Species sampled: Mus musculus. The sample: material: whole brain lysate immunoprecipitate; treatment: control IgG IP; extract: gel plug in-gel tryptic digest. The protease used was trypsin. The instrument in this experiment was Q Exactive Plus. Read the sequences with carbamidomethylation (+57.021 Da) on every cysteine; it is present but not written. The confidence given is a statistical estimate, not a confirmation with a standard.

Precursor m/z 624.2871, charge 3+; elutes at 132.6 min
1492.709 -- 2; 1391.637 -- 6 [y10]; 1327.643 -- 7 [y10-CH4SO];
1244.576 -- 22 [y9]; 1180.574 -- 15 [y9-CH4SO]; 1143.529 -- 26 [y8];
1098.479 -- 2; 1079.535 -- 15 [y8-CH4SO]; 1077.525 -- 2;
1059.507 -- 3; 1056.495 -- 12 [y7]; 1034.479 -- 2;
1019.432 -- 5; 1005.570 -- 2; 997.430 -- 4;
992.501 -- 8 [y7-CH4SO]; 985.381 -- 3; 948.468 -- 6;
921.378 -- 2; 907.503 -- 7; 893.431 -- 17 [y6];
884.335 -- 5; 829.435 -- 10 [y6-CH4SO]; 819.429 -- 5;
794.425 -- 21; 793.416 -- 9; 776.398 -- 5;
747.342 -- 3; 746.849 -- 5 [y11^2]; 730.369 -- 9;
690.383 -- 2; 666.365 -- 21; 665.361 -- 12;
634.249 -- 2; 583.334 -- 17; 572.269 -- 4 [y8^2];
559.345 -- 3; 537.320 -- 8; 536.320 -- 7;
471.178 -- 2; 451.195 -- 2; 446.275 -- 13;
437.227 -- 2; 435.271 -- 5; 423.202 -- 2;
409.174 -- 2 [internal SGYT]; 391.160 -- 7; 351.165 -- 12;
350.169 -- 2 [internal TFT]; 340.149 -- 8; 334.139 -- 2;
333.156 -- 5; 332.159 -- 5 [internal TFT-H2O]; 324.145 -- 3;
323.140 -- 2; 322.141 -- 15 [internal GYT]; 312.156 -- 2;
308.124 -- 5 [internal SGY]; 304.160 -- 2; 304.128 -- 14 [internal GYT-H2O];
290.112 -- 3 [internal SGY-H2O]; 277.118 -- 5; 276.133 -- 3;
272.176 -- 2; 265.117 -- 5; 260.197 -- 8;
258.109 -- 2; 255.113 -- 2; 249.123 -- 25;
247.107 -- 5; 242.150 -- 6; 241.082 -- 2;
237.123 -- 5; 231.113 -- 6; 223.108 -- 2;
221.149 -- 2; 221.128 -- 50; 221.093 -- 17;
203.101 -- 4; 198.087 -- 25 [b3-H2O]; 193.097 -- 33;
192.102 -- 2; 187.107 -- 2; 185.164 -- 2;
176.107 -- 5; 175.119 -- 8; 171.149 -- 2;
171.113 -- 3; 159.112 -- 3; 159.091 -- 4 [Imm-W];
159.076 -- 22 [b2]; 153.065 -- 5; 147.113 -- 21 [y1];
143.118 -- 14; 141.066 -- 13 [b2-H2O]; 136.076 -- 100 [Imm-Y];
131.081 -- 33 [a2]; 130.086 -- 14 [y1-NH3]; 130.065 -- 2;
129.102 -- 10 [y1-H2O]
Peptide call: ASGYTFTSYWM(+15.99)QWVK 0.98
PTMs: oxidation on M11; Elemental formula: C89H119N19O24S; Calculated mass: 1869.8396 Da; Bond coverage: 8 of 14; Residues the ladder does not order: A1-S2, G3-Y4, W10-V14